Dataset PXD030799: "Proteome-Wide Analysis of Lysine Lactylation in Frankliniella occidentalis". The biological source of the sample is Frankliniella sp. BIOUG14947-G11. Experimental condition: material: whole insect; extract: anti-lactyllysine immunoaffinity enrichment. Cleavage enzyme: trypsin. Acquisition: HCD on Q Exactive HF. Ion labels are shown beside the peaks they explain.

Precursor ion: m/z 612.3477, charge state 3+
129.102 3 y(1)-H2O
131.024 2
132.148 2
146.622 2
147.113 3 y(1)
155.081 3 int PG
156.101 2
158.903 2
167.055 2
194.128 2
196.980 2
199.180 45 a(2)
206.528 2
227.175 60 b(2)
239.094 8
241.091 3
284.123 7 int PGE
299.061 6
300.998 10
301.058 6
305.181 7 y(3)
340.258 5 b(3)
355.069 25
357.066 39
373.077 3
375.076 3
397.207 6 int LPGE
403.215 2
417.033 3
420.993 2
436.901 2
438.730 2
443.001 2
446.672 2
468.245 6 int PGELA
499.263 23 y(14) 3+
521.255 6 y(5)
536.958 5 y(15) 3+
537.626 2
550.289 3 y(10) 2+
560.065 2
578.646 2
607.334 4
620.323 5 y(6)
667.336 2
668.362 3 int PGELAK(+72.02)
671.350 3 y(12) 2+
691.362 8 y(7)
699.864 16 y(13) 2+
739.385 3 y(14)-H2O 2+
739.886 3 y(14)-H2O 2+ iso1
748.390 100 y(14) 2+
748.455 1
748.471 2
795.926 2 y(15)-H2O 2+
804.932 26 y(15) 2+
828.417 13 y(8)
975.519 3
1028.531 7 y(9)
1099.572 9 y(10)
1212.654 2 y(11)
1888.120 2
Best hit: LLLPGELAK(+72.02)HAVSEGTK
Confidence in the match: very likely
Mods: lactylation on K9; Explained intensity: 71%; Bond coverage: 13 of 16; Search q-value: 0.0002; Residues whose order the peaks leave open: S13-E14, G15-T16